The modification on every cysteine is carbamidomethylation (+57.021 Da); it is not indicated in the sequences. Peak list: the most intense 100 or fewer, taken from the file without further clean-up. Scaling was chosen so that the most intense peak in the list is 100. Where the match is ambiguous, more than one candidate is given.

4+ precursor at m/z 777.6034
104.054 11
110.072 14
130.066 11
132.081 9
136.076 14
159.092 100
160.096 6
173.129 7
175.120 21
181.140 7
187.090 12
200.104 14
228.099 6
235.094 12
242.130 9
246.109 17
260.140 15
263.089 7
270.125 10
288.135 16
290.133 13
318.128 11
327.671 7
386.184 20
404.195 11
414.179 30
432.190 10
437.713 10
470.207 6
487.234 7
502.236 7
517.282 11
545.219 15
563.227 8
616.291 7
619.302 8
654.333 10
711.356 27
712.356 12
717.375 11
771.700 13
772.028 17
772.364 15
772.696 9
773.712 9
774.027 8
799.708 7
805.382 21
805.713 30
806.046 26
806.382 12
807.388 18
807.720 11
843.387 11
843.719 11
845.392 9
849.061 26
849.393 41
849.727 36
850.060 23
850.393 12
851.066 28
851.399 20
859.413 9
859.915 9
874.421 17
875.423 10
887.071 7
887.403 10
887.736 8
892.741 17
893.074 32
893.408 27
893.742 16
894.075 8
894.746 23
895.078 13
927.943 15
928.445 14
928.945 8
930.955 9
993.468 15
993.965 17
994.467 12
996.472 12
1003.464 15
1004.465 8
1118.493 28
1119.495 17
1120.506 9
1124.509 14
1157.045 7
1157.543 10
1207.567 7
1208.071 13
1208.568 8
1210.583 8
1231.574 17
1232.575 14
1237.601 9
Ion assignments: imm(M) = 104.05; imm(H) = 110.07; imm(Y) = 136.08; imm(W) = 159.09; imm(W) M+1 = 160.10; y1 = 175.12; b3-H2O = 228.10; MM-CO internal = 235.09; b3 = 246.11; TW-CO internal = 260.14; MM internal = 263.09; TW-H2O internal = 270.13; TW internal = 288.14; WM-CO internal = 290.13; WM internal = 318.13; y5++ = 327.67; a4 = 404.20; b4-H2O = 414.18; b4 = 432.19; y7++ = 437.71; y8++ = 502.24; b5-H2O = 545.22; b5 = 563.23; y10++ = 616.29; y5 = 654.33; y6 = 711.36; y6 M+1 = 712.36; y21+++ = 771.70; y21+++ M+1 = 772.03; y21+++ M+2 = 772.36; y21+++ M+3 = 772.70; y22+++ = 805.38; y22+++ M+1 = 805.71; y22+++ M+2 = 806.05; y22+++ M+3 = 806.38; y23+++ = 849.06; y23+++ M+1 = 849.39; y23+++ M+2 = 849.73; y23+++ M+3 = 850.06; y15++ = 859.41; y15++ M+1 = 859.92; y7 = 874.42; y7 M+1 = 875.42; y24+++ = 892.74; y24+++ M+1 = 893.07; y24+++ M+2 = 893.41; y24+++ M+3 = 893.74; y16++ = 927.94; y16++ M+1 = 928.45; y16++ M+2 = 928.95; y17++ = 993.47; y17++ M+1 = 993.97; y17++ M+2 = 994.47; y8 = 1003.46; y8 M+1 = 1004.47; y9 = 1118.49; y9 M+1 = 1119.50; y9 M+2 = 1120.51; y21++ = 1157.05; y21++ M+1 = 1157.54; y22++ = 1207.57; y22++ M+1 = 1208.07; y22++ M+2 = 1208.57; y10 = 1231.57; y10 M+1 = 1232.58
Match: SGTWMMTGNGVMHNGTTILDEYGHNLDR
Match probability: 0.99
Modifications: none | Elemental formula: C130H199N39O44S3 | Monoisotopic mass: 3106.3695 Da | Precursor error: +4.8 ppm | Bond coverage: 15 of 27 | Protein match: Neuralized-like protein 4 (NEURL4, Q96JN8) | Residues: 604-631 | Species: Homo sapiens | Order taken from the database: S1-T3, G8-V11, N14-I18, H24-D27

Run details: Sample origin: Homo sapiens. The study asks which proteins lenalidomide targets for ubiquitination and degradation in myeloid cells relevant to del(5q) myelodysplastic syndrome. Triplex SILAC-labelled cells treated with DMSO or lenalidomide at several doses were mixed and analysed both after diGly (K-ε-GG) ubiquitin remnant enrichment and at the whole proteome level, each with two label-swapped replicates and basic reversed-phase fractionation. Conditions of this sample: extract: whole proteome; method: triplex SILAC (light/medium/heavy), basic reversed-phase fractionation, Q Exactive; silac mix: light DMSO, medium lenalidomide 1 uM, heavy lenalidomide 10 uM; fraction: 13. Protease used: trypsin. Frag. method: HCD.